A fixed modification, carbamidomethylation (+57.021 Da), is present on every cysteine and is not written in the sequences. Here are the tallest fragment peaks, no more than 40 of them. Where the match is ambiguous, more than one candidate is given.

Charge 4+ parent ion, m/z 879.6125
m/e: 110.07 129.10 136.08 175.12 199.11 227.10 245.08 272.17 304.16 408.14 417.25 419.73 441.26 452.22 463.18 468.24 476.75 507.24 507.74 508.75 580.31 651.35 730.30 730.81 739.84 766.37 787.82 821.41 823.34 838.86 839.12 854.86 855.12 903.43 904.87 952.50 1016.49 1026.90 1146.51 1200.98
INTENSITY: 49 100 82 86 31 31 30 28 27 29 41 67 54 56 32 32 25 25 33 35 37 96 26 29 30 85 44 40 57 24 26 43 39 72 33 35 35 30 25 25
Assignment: NRGLKEGM(+15.99)NPSYDEYADS(+79.97)DEDQHDAYLER selected as M+2
Confidence in the match: firm
Mods: oxidation on M8 and phosphorylation on S18 | Elemental formula: C142H210N41O60PS | Source protein: FACT complex subunit SSRP1 (SSRP1, Q08945) | Residues: 427-455 | Species: Homo sapiens | Neutral mass: 3514.421 Da (M+2 peak)
Annotated peaks:
immonium H: 110.07
immonium Y: 136.08
y1: 175.12
int(DE): 245.08
y2: 304.16
int(YDE): 408.14
y3: 417.25
b4: 441.26
y7(2+): 452.22
int(PSYD): 463.18
y8-H2O(2+): 507.24
y8-NH3(2+): 507.74
b9(2+): 508.75
y4: 580.31
y5: 651.35
y12-H3PO4(2+): 730.30
y12-H3PO4(2+) isotope: 730.81
b13(2+): 739.84
y6: 766.37
y13-H3PO4(2+): 787.82
y14-H3PO4(2+): 823.34
y7: 903.43
y15-H3PO4(2+): 904.87
b9-CH4SO: 952.50
b9: 1016.49
y17-H3PO4(2+): 1026.90
y9: 1146.51

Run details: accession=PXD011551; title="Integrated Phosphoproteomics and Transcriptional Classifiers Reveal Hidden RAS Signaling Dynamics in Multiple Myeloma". Sampled organism(s): Homo sapiens. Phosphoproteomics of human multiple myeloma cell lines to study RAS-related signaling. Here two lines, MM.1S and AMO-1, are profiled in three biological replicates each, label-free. Conditions of this sample: health: multiple myeloma; strain: AMO-1; extract: phosphopeptide enrichment (Fe3+-IMAC). Peptides were produced with trypsin as the protease. MS/MS on Q Exactive Plus, fragmentation by HCD.